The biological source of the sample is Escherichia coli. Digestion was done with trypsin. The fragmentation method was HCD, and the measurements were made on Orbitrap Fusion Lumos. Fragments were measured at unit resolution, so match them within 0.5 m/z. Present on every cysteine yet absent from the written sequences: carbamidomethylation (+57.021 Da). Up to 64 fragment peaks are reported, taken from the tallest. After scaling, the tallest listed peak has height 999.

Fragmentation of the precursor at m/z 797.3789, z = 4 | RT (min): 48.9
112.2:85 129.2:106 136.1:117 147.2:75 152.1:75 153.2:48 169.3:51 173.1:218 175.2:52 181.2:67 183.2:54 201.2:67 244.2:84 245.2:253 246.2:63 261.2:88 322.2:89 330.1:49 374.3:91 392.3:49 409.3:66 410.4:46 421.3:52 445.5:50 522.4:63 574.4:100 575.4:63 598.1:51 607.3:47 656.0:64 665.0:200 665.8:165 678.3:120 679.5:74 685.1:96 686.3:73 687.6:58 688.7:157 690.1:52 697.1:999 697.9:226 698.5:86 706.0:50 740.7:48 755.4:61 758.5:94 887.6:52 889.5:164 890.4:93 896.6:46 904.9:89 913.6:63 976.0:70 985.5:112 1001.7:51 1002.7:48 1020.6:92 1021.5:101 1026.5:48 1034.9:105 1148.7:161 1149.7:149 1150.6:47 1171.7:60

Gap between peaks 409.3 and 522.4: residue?
The distance between the peaks is 113.1, which fits the residue mass of leucine or isoleucine (L/I), 113.1.

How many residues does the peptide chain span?
Length: 28 residues.

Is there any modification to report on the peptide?
No modification to report.

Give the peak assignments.
immonium Y: 136.1
y1: 175.2
b3: 322.2
y3-NH3: 392.3
y3: 409.3
b4: 421.3
y4: 522.4
b6: 607.3
b7: 678.3
b9: 889.5
b9 M+1: 890.4
y15^2: 904.9
y16-H2O^2: 976.0
b10: 1020.6
y17^2: 1034.9
y9: 1171.7

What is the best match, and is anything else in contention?
ALHVGEAPNMVVCWGGHSINENEYLYAR
Confidence in the match: confident
Other contenders: n/a

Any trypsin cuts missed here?
None present.

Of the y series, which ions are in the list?
y1, y3, y4, y9, y15 and y17.

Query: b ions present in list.
b3, b4, b6, b7, b9 and b10.

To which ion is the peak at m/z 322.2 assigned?
That's b3 at m/z 322.2, in other words the first 3 residues (ALH), charge 1+.